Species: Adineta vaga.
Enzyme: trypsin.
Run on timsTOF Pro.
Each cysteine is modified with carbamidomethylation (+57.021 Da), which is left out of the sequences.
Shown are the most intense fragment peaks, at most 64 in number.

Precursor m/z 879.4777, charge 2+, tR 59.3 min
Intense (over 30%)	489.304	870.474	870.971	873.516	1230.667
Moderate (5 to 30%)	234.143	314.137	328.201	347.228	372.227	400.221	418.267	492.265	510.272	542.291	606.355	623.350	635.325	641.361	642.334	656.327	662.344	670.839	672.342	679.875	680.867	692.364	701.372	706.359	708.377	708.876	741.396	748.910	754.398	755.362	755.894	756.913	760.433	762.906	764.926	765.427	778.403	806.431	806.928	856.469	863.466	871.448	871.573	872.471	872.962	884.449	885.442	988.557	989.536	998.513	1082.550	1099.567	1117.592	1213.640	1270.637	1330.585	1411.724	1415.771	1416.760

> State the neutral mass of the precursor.
Computed: 1756.941 Da. Method: (m/z − 1.00728) × 2.

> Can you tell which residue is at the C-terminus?
Lysine [K].

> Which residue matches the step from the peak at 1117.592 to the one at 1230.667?
It works out to 113.075, which fits leucine or isoleucine (L/I) (residue mass 113.084).

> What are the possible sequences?
AGTLGQLEDLRDAALSK
Confidence in the match: 0.99
Could also be: nothing close

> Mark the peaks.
{"p-NH3++": 870.971, "y5": 489.304, "y11": 1230.667, "p-H2O++": 870.474, "y8": 873.516, "y3": 347.228, "b7": 641.361, "b9": 885.442, "y13++ isotope": 708.876, "y10": 1117.592, "y13++": 708.377, "b14++": 706.359, "b7-H2O": 623.350, "y2": 234.143, "y9": 988.557, "b5": 400.221, "y14++ isotope": 765.427, "b6-H2O": 510.272, "b13++": 670.839, "y14++": 764.926, "y7": 760.433, "y11-NH3": 1213.640, "b10": 998.513, "b14": 1411.724, "b15++": 762.906, "y15-NH3++": 806.928, "b15-NH3++": 754.398, "b16++": 806.431, "y12++": 679.875, "y4": 418.267, "a5": 372.227, "y10-H2O": 1099.567, "b13-NH3++": 662.344, "b12++": 635.325, "y13": 1415.771}

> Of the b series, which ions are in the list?
b5, b7, b9, b10, b12, b13, b14, b15 and b16.

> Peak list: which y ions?
y2, y3, y4, y5, y7, y8, y9, y10, y11, y12, y13 and y14.

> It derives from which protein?
Myosin heavy chain (EDS130_LOCUS4622, A0A813SKR0, Adineta ricciae), residues 144 to 160; the same sequence is also encoded elsewhere (other genes: 2).